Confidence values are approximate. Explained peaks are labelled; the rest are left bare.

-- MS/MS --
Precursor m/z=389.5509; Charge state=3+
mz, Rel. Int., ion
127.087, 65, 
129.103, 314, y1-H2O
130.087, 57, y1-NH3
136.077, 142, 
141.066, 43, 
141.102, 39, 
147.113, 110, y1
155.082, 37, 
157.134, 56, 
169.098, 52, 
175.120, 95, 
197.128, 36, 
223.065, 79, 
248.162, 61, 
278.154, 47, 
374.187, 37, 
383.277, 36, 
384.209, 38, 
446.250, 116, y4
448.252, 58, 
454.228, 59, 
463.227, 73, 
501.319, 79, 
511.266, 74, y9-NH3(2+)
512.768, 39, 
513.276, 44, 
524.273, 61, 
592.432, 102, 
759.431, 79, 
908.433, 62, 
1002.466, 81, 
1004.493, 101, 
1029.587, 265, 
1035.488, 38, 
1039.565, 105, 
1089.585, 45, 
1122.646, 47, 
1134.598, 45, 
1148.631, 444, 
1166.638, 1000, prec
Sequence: KFLQGFMAPK (low, 60%)
Observed mass: 1165.631 Da

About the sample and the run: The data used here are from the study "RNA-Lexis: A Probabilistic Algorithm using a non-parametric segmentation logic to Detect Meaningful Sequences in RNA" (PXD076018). Sample: Homo sapiens. The digest was prepared with trypsin. What were the spectra measured on? Orbitrap Exploris 480. Fragment peaks have been charge-reduced to 1+ wherever their charge could be determined.